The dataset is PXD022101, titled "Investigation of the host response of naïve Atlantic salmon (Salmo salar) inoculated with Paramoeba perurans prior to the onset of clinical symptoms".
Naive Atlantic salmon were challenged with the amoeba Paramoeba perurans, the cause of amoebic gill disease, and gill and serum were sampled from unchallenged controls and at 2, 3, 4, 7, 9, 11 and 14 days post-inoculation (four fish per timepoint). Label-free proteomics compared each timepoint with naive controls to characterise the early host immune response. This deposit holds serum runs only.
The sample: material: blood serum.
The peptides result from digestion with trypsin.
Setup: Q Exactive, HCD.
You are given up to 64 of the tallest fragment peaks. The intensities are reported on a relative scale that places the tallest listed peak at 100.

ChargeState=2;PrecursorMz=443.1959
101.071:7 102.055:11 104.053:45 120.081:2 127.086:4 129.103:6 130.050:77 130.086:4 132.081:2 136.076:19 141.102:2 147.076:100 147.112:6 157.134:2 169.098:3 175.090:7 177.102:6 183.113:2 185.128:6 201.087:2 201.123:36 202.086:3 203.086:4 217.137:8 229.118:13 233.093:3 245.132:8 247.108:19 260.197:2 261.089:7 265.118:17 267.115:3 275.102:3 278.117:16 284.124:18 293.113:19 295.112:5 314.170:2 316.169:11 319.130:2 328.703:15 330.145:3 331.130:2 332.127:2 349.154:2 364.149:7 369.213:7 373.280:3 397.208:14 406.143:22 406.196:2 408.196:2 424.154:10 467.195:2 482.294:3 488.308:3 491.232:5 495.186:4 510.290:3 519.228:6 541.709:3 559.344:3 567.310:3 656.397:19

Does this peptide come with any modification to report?
Modifications to report: none.

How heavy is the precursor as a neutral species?
With 1.00728 as the proton mass, (m/z − 1.00728) × 2 = 884.377 Da.

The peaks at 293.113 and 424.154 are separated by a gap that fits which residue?
The difference is 131.041, which corresponds to methionine (M), residue mass 131.040.

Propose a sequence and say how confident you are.
1) EYMIAMQ: 90%

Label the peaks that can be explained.
immonium Q = 101.07; a1 = 102.06; immonium M = 104.05; y1-NH3 = 130.05; immonium Y = 136.08; y1 = 147.08; internal-IA-CO = 157.13; internal-AM-CO = 175.09; internal-IA = 185.13; internal-AM = 203.09; internal-MI-CO = 217.14; internal-MI = 245.13; y2-NH3 = 261.09; a2 = 265.12; internal-YM-CO = 267.12; b2-H2O = 275.10; y2 = 278.12; b2 = 293.11; internal-YM = 295.11; internal-MIA = 316.17; y3-NH3 = 332.13; y3 = 349.15; b3-H2O = 406.14; internal-YMI = 408.20; b3 = 424.15; b4-H2O = 519.23

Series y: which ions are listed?
y1, y2 and y3.

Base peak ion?
At m/z 147.076: y1, corresponding to the last residue (Q), charge 1+.

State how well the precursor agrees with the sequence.
Compared with the calculated m/z (443.1959), the error amounts to 0.0 ppm.